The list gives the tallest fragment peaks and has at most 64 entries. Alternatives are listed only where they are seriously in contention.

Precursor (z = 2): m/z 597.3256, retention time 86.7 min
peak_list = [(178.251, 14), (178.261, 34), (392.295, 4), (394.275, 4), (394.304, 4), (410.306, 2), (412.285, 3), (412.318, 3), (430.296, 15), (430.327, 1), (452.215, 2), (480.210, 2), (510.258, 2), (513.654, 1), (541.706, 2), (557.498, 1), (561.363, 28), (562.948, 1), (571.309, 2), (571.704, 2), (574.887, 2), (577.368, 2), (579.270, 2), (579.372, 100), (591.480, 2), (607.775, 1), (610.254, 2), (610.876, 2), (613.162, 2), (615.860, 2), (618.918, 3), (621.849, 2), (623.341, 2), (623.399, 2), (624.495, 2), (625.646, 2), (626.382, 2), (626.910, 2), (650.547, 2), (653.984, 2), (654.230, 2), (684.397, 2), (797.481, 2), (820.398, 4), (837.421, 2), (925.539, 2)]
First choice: ELISQLLQSY
Confidence in the match: 0.90
Bonds covered: 4 of 9
From protein: Phosphatidylinositide phosphatase SAC2 (INPP5F, Q9Y2H2)
Organism: Homo sapiens
Neutral mass: 1192.637 Da
Peak assignments: 684.397 = b6; 797.481 = b7; 623.341 = y5; 925.539 = b8; 510.258 = y4; 571.309 = b5

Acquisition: Organism: Homo sapiens. Tissue lysed in CHAPS buffer; HLA-I (W6/32) and HLA-II (Tü39/L243) immunoaffinity purification, TFA elution, ultrafiltration; some ZipTip C18 desalted, others direct injection; label-free DDA on Orbitrap Fusion Lumos. Sample details: material: brain tumor tissue; clinical group: medulloblastoma; extract: HLA class I immunoprecipitation (W6/32). A protease was not used on the sample before the peptides were measured. Spectra were acquired by CID fragmentation; the instrument was Orbitrap Fusion Lumos.